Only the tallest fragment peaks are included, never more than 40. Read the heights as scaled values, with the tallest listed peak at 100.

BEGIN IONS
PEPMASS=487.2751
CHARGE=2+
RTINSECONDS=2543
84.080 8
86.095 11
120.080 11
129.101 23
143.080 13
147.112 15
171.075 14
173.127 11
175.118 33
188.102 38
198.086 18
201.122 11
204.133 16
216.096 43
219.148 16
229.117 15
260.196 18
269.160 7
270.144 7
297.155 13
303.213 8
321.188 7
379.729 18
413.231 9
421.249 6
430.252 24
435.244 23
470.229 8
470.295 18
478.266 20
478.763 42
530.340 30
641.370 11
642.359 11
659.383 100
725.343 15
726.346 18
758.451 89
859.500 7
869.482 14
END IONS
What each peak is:
immonium K-NH3: 84.080
immonium L/I: 86.095
int(TV-CO): 173.127
y1+: 175.118
a2+: 188.102
b2-H2O+: 198.086
int(TV): 201.122
b2+: 216.096
int(VE): 229.117
b3-H2O+: 297.155
y2+: 303.213
y5-H2O++: 321.188
y6++: 379.729
y7-H2O++: 421.249
y7++: 430.252
precursor-H2O++: 478.266
precursor-NH3++: 478.763
y4+: 530.340
y5-H2O+: 641.370
y5-NH3+: 642.359
y5+: 659.383
y6+: 758.451
y7+: 859.500
Suggested sequence: NTVENLKR, probability 0.99
PTMs: none
Theoretical neutral mass: 972.5352 Da
Matched intensity: 70%
Bond coverage: 6 of 7
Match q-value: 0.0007
Neutral mass: 972.536 Da

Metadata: Sample conditions: organism: Saccharomyces cerevisiae. The enzyme used for digestion was trypsin. Fragmentation technique: HCD.